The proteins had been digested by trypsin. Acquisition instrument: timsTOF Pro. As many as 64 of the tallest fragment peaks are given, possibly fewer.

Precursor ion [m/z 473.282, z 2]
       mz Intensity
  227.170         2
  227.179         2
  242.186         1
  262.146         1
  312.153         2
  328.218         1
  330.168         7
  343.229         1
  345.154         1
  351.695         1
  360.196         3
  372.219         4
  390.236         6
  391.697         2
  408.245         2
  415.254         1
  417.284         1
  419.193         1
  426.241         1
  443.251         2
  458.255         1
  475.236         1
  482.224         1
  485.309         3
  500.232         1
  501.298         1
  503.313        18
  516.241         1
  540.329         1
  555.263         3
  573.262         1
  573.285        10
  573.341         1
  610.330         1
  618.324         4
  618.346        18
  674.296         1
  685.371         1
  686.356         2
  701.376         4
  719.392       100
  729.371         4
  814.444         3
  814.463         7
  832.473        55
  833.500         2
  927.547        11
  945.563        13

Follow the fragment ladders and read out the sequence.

The neutral mass is 944.549 Da for the 2+ precursor at m/z 473.282.

Take water plus a proton (19.018) as the start and read the y series from the C-terminus:
y 390.236: +371.218 = an unresolved gap
y 503.313: +113.077 = L/I
y 618.346: +115.033 = D
y 719.392: +101.046 = T
y 832.473: +113.081 = L/I
Last y ion to MH+: 113.08 = L/I

We read the b series from the N-terminus, starting from a proton (1.007):
b2 227.179: +226.172 = possibly L/I + L/I
b3 328.218: +101.039 = T
b4 443.251: +115.033 = D

The steps fix LLTDL<371.218>, where a mass stands for residues that they leave open. I and L are not distinguished.

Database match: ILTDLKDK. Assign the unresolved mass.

KDK weighs 371.217, for the gap of 371.218.
The peptide's calculated mass is 944.554 Da.

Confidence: confident
Ions assigned: 227.179 [b(2)+], 242.186 [internal LK], 312.153 [internal LTD-H2O], 328.218 [b(3)+], 330.168 [internal LTD], 360.196 [y(6)++], 372.219 [y(3)-H2O+], 390.236 [y(3)+], 415.254 [a(4)+], 443.251 [b(4)+], 485.309 [y(4)-H2O+], 503.313 [y(4)+], 618.346 [y(5)+], 701.376 [y(6)-H2O+], 719.392 [y(6)+], 814.463 [y(7)-H2O+], 832.473 [y(7)+], 945.563 [p+]